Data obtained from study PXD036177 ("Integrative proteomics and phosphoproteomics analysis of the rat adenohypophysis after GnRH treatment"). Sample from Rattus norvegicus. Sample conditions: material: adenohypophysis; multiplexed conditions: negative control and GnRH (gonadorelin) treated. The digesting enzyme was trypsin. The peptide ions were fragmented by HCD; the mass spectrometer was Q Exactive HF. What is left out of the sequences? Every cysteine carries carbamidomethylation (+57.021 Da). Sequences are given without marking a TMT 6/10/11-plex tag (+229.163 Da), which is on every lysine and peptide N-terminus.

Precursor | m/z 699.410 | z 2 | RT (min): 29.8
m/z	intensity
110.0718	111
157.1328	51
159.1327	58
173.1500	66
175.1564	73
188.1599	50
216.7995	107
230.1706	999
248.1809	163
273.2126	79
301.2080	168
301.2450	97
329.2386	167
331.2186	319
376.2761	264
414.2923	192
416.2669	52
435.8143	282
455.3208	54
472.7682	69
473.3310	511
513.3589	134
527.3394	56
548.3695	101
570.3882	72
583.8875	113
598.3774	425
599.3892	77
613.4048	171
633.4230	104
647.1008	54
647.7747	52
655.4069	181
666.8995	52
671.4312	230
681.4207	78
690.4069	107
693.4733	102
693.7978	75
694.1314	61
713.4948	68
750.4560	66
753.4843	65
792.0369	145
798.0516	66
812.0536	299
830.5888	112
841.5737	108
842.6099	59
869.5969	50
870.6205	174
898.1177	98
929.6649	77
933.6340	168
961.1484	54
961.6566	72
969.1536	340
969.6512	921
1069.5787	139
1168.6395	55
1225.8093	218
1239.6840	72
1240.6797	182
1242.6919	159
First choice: VSTMSSSIK
Assignment confidence: possible
Measured neutral mass: 1396.805 Da
Marked peaks: intact tag 230.1706 | a1 301.2450 | b1 329.2386 | y1 376.2761 | b2 416.2669 | p-H2O++ 690.4069 | y5 750.4560 | y8 1069.5787